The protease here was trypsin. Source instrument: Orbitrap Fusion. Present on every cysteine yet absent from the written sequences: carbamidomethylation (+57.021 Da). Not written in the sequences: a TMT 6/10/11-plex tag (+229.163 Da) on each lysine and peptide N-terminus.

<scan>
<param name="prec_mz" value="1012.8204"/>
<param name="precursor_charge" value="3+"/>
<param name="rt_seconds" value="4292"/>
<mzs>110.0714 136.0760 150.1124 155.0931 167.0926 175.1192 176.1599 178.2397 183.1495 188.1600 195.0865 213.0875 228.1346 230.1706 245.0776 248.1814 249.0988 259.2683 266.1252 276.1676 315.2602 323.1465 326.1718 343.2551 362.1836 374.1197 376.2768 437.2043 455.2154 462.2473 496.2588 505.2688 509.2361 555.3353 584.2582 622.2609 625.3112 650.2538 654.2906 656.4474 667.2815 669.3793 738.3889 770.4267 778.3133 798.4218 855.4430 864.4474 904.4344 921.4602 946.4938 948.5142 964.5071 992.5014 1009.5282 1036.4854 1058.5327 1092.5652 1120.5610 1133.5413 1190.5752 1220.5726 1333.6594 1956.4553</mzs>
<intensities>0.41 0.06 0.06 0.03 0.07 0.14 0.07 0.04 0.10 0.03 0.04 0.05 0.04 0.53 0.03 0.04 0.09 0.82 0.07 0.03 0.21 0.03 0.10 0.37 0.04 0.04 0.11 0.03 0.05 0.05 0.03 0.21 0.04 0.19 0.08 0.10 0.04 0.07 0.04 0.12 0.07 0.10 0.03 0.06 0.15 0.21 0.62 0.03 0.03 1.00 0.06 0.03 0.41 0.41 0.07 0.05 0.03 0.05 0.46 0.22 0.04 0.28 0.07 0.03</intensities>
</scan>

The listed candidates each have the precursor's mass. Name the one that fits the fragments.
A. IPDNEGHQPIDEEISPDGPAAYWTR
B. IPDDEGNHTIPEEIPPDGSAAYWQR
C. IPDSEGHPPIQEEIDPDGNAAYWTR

Chosen: A (IPDNEGHQPIDEEISPDGPAAYWTR). Compare the matched b and y ions: 16 for A, 5 for B and 9 for C.

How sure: near certain
Explained peaks:
921.4602 y8
855.4430 b6
230.1706 intact tag
1120.5610 b8
964.5071 a7
110.0714 immonium H
992.5014 b7
343.2551 b1
1220.5726 y11
1133.5413 y10
315.2602 a1
798.4218 b5
555.3353 b3
175.1192 y1
669.3793 b4
326.1718 int. PID
584.2582 int. PIDEE
650.2538 int. PDNEGH
266.1252 int. HQ
167.0926 int. GH-CO
1333.6594 y12
770.4267 a5
136.0760 immonium Y
1036.4854 y9
455.2154 int. PIDE
213.0875 int. PD
1092.5652 a8
462.2473 y3
625.3112 y4
195.0865 int. GH
374.1197 int. DEE
509.2361 int. PDGPAA
904.4344 y8-NH3
323.1465 int. GHQ
245.0776 int. DE
276.1676 y2